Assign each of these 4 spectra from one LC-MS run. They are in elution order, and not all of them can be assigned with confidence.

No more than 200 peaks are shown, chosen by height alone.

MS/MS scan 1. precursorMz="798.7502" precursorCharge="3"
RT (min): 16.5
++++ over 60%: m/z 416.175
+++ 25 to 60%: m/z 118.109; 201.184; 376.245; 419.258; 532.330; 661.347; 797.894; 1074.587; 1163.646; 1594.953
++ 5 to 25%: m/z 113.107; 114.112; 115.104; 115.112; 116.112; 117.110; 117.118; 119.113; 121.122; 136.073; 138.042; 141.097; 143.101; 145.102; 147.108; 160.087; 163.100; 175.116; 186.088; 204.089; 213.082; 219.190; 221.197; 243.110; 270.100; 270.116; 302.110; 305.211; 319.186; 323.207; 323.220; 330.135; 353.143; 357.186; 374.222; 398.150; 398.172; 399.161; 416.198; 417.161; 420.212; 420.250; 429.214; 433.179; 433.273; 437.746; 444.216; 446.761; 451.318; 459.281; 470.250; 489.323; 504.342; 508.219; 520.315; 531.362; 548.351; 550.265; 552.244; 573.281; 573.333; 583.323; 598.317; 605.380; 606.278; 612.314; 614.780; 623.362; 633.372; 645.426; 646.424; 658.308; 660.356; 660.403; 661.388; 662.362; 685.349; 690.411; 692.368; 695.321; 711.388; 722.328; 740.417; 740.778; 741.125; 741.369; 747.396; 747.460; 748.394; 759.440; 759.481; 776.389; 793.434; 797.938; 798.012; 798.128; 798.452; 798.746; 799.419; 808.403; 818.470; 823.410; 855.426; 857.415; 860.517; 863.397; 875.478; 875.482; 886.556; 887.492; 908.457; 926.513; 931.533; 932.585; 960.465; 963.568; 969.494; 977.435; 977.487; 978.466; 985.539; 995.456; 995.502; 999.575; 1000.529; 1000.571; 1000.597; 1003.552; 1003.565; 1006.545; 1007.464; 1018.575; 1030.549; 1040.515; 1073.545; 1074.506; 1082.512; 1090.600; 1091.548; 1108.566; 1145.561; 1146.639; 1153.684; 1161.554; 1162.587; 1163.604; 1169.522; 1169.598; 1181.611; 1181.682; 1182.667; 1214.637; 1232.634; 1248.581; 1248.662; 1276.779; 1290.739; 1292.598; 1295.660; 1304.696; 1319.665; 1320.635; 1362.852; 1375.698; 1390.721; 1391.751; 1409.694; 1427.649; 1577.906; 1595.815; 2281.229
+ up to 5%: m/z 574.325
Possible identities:
1. [iTRAQ8plex]-ALGSGQGQAASALN[Deamidated]SDSSLQAR (confidence 55%)
2. [iTRAQ8plex]-ALGSGQGQAASALNSDSSLQAR via the M+1 peak (confidence 10%)
A deamidated peptide is hard to tell from a heavier isotope of the unmodified one.
Neutral mass: 2393.229 Da
Annotated peaks, taking the likeliest candidate: 175.116 -> y1 | 374.222 -> y3 | 574.325 -> y5 | 776.389 -> y7 | 978.466 -> y9 | 1091.548 -> y10 | 1162.587 -> y11 | 1320.635 -> y13 | 376.245 -> b1 | 690.411 -> b5 | 818.470 -> b6 | 875.482 -> b7 | 1003.565 -> b8 | 1074.587 -> b9 | 1232.634 -> b11 | 357.186 -> y3-NH3 | 1073.545 -> y10-H2O | 1074.506 -> y10-NH3 | 1145.561 -> y11-NH3 | 573.281 -> y11-NH3²⁺ | 985.539 -> b8-H2O | 1214.637 -> b11-H2O | 798.746 -> precursor³⁺ | 305.211 -> cleaved tag | 113.107 -> reporter | 114.112 -> reporter | 115.104 -> reporter | 115.112 -> reporter | 116.112 -> reporter | 117.110 -> reporter | 117.118 -> reporter | 118.109 -> reporter | 119.113 -> reporter | 121.122 -> reporter

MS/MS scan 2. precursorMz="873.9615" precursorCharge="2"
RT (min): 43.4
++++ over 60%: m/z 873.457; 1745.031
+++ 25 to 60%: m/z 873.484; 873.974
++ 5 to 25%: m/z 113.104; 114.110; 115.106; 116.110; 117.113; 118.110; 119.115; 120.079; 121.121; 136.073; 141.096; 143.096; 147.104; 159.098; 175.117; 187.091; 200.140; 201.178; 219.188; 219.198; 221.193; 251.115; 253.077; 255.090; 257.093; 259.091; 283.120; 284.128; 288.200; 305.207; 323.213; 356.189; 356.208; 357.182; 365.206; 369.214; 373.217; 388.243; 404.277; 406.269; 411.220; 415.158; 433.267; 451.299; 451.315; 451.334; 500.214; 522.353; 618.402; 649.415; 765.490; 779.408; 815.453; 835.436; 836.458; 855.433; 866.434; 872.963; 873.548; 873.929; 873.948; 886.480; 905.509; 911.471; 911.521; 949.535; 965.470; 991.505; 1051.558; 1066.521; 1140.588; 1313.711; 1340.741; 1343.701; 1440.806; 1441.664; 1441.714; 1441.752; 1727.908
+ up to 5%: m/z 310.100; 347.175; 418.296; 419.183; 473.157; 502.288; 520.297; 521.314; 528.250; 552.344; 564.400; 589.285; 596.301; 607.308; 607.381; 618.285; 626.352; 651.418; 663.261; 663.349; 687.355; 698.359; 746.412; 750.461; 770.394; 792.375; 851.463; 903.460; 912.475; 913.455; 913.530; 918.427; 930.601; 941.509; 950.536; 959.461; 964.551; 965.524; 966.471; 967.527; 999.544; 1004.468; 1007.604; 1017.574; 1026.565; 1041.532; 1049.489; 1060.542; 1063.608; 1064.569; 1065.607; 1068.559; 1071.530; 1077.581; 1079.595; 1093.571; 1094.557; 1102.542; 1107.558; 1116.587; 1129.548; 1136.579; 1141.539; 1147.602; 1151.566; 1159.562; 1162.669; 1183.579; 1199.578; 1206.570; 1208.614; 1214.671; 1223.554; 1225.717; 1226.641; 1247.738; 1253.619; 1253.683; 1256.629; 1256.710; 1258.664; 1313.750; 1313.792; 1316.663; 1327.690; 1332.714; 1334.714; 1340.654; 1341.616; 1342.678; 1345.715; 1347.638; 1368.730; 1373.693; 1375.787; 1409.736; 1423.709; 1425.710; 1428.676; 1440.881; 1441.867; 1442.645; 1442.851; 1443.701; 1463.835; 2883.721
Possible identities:
1. [iTRAQ8plex]-TSLNDLMFFPTR via the M+1 peak (confidence 85%)
Neutral mass: 1745.908 Da (M+1 peak)
Annotated peaks: 175.117 -> y1 | 373.217 -> y3 | 911.471 -> y7 | 1253.619 -> y10 | 1340.654 -> y11 | 835.436 -> b5 | 1226.641 -> b8 | 1373.693 -> b9 | 356.189 -> y3-NH3 | 1208.614 -> b8-H2O | 873.457 -> precursor²⁺ | 305.207 -> cleaved tag | 113.104 -> reporter | 114.110 -> reporter | 115.106 -> reporter | 116.110 -> reporter | 117.113 -> reporter | 118.110 -> reporter | 119.115 -> reporter | 121.121 -> reporter | 912.475 -> y7 13C

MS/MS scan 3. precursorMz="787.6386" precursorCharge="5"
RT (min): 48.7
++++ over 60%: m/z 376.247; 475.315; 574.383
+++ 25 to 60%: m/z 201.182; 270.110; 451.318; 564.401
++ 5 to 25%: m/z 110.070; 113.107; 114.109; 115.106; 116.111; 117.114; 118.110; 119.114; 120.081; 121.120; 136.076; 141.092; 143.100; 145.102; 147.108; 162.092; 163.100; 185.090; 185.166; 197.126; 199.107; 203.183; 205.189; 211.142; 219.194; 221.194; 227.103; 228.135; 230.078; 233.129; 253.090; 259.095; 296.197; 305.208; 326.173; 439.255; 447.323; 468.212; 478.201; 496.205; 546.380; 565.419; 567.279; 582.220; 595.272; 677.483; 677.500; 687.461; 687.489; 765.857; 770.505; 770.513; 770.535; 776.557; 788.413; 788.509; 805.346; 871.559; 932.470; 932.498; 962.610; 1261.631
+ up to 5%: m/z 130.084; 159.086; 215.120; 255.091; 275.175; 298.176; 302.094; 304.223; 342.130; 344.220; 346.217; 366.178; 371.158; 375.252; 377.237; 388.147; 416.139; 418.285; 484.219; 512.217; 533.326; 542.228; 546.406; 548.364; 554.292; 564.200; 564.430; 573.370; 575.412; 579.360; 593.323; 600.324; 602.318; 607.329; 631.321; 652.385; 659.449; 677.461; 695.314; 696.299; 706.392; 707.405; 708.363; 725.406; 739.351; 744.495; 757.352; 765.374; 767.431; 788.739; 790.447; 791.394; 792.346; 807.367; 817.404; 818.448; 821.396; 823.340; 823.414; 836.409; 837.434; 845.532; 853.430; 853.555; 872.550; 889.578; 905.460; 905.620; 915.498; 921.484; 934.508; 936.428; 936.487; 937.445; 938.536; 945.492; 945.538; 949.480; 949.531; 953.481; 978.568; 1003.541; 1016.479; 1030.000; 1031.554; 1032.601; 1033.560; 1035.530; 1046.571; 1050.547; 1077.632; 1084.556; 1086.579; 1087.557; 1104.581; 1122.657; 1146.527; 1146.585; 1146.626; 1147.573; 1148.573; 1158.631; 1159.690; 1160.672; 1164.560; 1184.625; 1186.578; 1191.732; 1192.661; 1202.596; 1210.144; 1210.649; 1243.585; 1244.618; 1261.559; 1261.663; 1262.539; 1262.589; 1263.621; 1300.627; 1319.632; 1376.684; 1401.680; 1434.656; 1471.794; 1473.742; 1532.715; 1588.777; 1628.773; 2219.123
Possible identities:
1. [iTRAQ8plex]-AVVITTPGDPEVLQLHDVDDPLINDGEVLIK[iTRAQ8plex] via the M+1 peak (confidence 80%)
2. [iTRAQ8plex]-AVVITTPGDPEVLQLHDVDDPLIN[Deamidated]DGEVLIK[iTRAQ8plex] (confidence 5%)
A deamidated peptide is hard to tell from a heavier isotope of the unmodified one.
Neutral mass: 3933.157 Da (M+1 peak)
Annotated peaks, taking the likeliest candidate: 451.318 -> y1 | 564.401 -> y2 | 677.483 -> y3 | 776.557 -> y4 | 962.610 -> y6 | 1077.632 -> y7 | 376.247 -> b1 | 475.315 -> b2 | 574.383 -> b3 | 687.461 -> b4 | 889.578 -> b6 | 1210.144 -> b20²⁺ | 770.505 -> b5-H2O | 871.559 -> b6-H2O | 1086.579 -> b18-NH3²⁺ | 447.323 -> a2 | 546.380 -> a3 | 199.107 -> internal-TP | 211.142 -> internal-PL | 227.103 -> internal-PE | 228.135 -> internal-IN | 230.078 -> internal-ND | 253.090 -> internal-HD | 302.094 -> internal-DGE | 342.130 -> internal-DPE | 366.178 -> internal-LHD | 416.139 -> internal-NDGE | 439.255 -> internal-PEVL | 595.272 -> internal-PGDPEV | 110.070 -> immonium H | 305.208 -> cleaved tag | 113.107 -> reporter | 114.109 -> reporter | 115.106 -> reporter | 116.111 -> reporter | 117.114 -> reporter | 118.110 -> reporter | 119.114 -> reporter | 121.120 -> reporter | 1210.649 -> b20²⁺ 13C

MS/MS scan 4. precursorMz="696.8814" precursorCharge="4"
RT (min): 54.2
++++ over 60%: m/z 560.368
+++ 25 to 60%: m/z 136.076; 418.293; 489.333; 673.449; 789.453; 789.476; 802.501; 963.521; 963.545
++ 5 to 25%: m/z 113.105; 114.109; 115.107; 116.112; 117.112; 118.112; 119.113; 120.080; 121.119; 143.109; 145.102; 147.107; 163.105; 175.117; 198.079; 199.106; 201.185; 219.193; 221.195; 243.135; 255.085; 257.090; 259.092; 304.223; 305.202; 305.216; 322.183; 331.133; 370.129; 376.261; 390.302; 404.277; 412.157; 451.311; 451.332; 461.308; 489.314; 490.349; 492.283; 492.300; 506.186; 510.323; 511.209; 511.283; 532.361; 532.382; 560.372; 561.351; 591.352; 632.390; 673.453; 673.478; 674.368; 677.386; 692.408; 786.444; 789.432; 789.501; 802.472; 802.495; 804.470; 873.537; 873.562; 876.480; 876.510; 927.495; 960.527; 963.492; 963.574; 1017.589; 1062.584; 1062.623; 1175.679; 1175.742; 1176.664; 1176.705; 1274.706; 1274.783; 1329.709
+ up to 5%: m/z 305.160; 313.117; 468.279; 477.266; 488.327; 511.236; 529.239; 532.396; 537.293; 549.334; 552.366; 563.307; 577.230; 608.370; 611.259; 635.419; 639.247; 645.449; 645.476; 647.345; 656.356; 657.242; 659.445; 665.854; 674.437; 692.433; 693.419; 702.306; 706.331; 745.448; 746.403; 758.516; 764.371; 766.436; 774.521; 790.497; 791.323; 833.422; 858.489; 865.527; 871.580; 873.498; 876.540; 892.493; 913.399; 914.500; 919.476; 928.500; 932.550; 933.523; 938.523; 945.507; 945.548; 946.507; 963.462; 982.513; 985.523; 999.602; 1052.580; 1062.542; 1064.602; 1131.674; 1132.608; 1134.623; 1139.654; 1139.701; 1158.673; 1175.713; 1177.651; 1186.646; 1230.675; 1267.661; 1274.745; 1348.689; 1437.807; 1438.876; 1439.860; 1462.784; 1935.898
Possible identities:
1. [iTRAQ8plex]-LAALEASGN[Deamidated]NTYVLVSSPTVGLFR (confidence 40%)
2. [iTRAQ8plex]-LAALEASGNN[Deamidated]TYVLVSSPTVGLFR (confidence 35%)
3. [iTRAQ8plex]-LAALEASGNNTYVLVSSPTVGLFR via the M+1 peak (confidence 15%)
A deamidated peptide is hard to tell from a heavier isotope of the unmodified one.
Neutral mass: 2783.496 Da
Annotated peaks, taking the likeliest candidate: 175.117 -> y1 | 322.183 -> y2 | 492.300 -> y4 | 591.352 -> y5 | 692.408 -> y6 | 789.453 -> y7 | 876.480 -> y8 | 963.521 -> y9 | 1062.584 -> y10 | 1175.679 -> y11 | 1274.745 -> y12 | 1437.807 -> y13 | 418.293 -> b1 | 489.333 -> b2 | 560.372 -> b3 | 673.453 -> b4 | 802.495 -> b5 | 873.537 -> b6 | 1017.589 -> b8 | 1132.608 -> b9 | 305.160 -> y2-NH3 | 858.489 -> y8-H2O | 945.507 -> y9-H2O | 1329.709 -> b11-H2O | 390.302 -> a1 | 532.382 -> a3 | 468.279 -> internal-PTVGL | 477.266 -> internal-TYVL | 136.076 -> immonium Y | 113.105 -> reporter | 114.109 -> reporter | 115.107 -> reporter | 116.112 -> reporter | 117.112 -> reporter | 118.112 -> reporter | 119.113 -> reporter | 121.119 -> reporter | 946.507 -> y9-H2O 13C

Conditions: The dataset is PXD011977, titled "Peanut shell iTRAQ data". The sample was obtained from Arachis hypogaea. Recorded for this sample: run type: fraction series; material: shell; extract: high-pH reversed-phase peptide fraction; itraq channels: mixed treatment conditions. The protease used was trypsin. These spectra were measured on TripleTOF 5600.